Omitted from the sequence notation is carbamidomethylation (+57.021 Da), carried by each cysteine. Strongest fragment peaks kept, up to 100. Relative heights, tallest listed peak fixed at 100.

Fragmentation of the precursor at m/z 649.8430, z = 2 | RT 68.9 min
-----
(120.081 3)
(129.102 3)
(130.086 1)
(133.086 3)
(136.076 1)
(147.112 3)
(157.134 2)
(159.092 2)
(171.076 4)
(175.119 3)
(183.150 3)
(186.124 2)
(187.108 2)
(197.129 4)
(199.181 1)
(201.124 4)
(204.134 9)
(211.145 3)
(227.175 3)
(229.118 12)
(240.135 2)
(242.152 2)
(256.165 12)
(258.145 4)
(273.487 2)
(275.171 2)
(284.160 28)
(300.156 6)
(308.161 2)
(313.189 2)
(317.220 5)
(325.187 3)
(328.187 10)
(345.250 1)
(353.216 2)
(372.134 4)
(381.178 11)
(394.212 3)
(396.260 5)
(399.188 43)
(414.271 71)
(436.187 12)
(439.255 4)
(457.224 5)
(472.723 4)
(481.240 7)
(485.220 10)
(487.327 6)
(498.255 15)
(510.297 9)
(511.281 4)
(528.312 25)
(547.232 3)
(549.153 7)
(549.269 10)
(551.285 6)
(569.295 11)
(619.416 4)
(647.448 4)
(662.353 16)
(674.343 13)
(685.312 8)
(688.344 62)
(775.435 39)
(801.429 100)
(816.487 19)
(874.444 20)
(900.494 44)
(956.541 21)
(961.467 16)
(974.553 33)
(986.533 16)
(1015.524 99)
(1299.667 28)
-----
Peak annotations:
* 147.112 = y1 +K
* 204.134 = y2 +G
* 317.220 = y3 +L
* 414.271 = y4 +P
* 528.312 = y5 +N
* 688.344 = y6 +C
* 801.429 = y7 +I
* 900.494 = y8 +V
* 1015.524 = y9 +D
* 171.076 = b2 +[Formyl]-AA
* 284.160 = b3 +I
* 399.188 = b4 +D
* 498.255 = b5 +V
* 129.102 = y1-H2O
* 130.086 = y1-NH3
* 186.124 = y2-H2O
* 187.108 = y2-NH3
* 396.260 = y4-H2O
* 381.178 = b4-H2O
* 256.165 = a3
* 183.150 = PL-CO internal
* 201.124 = ID-CO internal
* 211.145 = PL internal
* 229.118 = ID internal
* 300.156 = AID internal
* 325.187 = NPL internal
* 328.187 = IDV internal
* 372.134 = CNP internal
* 485.220 = ICNP internal
Likeliest peptide: [Formyl]-AAIDVICNPLGK
Match confidence: 90%
PTMs: formylation on the N-terminus
Error: +1.1 ppm
Bonds covered: 10 of 11
From protein: ADP,ATP carrier protein (CHLRE_08g358526v5, A8JID6)

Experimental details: Sample: Chlamydomonas reinhardtii. Sample details: material: cells, membrane-enriched pellet; treatment: control (UV-B blocked); time: 16 h; medium: High Salt Medium. Proteolysis was carried out with trypsin. Analysis was carried out on Q Exactive HF.